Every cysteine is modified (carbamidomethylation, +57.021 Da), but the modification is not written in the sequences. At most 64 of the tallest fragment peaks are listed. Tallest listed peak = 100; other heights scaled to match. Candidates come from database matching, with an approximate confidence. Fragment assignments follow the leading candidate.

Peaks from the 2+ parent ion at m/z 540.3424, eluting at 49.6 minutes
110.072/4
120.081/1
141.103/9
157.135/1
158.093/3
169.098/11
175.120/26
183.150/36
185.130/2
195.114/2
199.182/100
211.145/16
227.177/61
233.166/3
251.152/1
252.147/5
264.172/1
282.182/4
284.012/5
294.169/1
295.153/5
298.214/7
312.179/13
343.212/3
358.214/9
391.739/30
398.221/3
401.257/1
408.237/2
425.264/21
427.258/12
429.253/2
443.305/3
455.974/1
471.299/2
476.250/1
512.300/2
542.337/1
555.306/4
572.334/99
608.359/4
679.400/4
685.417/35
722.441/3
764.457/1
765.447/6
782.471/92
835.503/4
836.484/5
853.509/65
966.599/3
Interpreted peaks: 199.18 -> a2; 572.33 -> y4; 782.47 -> y6; 853.51 -> y7; 227.18 -> b2; 183.15 -> internal-PI-28; 685.42 -> y5; 391.74 -> y6^2+; 175.12 -> y1; 425.26 -> y3; 211.15 -> internal-PI; 312.18 -> y2; 427.26 -> y7^2+; 169.10 -> internal-AP; 141.10 -> internal-AP-28; 358.21 -> internal-PIF; 298.21 -> b3; 765.45 -> y6-17; 295.15 -> y2-17; 836.48 -> y7-17; 608.36 -> internal-PIFLH; 110.07 -> immonium H; 555.31 -> y4-17; 282.18 -> internal-IAP; 966.60 -> y8; 343.21 -> y5^2+; 398.22 -> internal-FLH; 158.09 -> y1-17; 185.13 -> internal-IA; 408.24 -> y3-17; 429.25 -> internal-APIF; 471.30 -> internal-PIFL; 157.14 -> internal-IA-28; 120.08 -> immonium F; 294.17 -> y2-18; 251.15 -> internal-LH
Likeliest peptide: LIAPIFLHR
Conf.: near certain, 99%
Also possible: nothing close
Modified residues: none
Monoisotopic mass: 1078.6651 Da
Precursor mass error: +4.7 ppm
Bonds covered: 8 of 8
Source protein: Polycomb protein SUZ12 (SUZ12, Q15022)
Species: Homo sapiens
Precursor neutral mass: 1078.670 Da

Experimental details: In terms of species, the sample is from Homo sapiens. Fragmentation by HCD.